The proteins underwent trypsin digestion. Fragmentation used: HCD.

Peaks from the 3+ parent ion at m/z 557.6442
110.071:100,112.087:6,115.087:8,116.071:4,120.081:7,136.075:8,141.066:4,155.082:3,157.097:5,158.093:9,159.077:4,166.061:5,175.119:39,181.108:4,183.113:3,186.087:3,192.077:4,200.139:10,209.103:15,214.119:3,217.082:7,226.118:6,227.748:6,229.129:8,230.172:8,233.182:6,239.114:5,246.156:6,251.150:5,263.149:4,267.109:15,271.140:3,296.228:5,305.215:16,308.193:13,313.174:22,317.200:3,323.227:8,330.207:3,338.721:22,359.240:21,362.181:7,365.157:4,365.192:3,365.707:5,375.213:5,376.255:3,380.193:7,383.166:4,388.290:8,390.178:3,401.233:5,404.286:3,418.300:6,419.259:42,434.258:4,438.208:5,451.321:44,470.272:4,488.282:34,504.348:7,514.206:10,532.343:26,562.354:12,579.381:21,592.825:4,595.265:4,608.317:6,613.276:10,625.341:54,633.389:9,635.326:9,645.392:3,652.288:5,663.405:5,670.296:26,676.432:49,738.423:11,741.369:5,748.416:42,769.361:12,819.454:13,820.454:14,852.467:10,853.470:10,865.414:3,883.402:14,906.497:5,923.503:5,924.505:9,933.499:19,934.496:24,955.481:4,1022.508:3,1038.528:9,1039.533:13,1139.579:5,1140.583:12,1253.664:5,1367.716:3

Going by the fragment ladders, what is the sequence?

The 3+ precursor ion, m/z 557.6442, has neutral mass 1669.911 Da.

Reading from the C-terminal end, the y series starts at water plus a proton (19.018):
y1 175.119: +156.101 = R
y2 246.156: +71.037 = A
y3 359.240: +113.084 = L/I
y4 488.282: +129.042 = E
y5 625.341: +137.059 = H
y6 738.423: +113.082 = L/I
y7 852.467: +114.044 = N
y8 923.503: +71.036 = A
y9 1038.528: +115.025 = D
y10 1139.579: +101.051 = T
Beyond the last y ion, up to the whole peptide (MH+): 531.34 = tentatively A + R, or L/I + N, or Q + V, after taking off the terminal +304.21, order unknown

b ladder, read from the N-terminal end, beginning with a proton (1.007):
b1 419.259: +418.252 = N with the terminal +304.21
b2 532.343: +113.084 = L/I
b3 633.389: +101.046 = T
b4 748.416: +115.027 = D
b5 819.454: +71.038 = A
b6 933.499: +114.045 = N

The match is [TMTpro]-NLTDANIHELAR (calculated mass 1669.907 Da). The ladders do not distinguish L from I.

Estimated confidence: 99%
What each peak is: immonium H at 110.07; immonium R-NH3 at 112.09; y1-NH3+ at 158.09; y1+ at 175.12; internal AN at 186.09; internal TD at 217.08; y2-NH3+ at 229.13; internal HE-CO at 239.11; y2+ at 246.16; internal IH at 251.15; internal HE at 267.11; intact tag at 305.22; y5++ at 313.17; y3+ at 359.24; internal IHE-H2O at 362.18; internal NIH at 365.19; internal IHE at 380.19; b1+ at 419.26; y4-H2O+ at 470.27; y4+ at 488.28; a2+ at 504.35; b2+ at 532.34; y5-NH3+ at 608.32; y5+ at 625.34; b3+ at 633.39; y6+ at 738.42; b4+ at 748.42; b5+ at 819.45; y7+ at 852.47; y7+ isotope at 853.47; y8+ at 923.50; b6+ at 933.50; y9+ at 1038.53; y10+ at 1139.58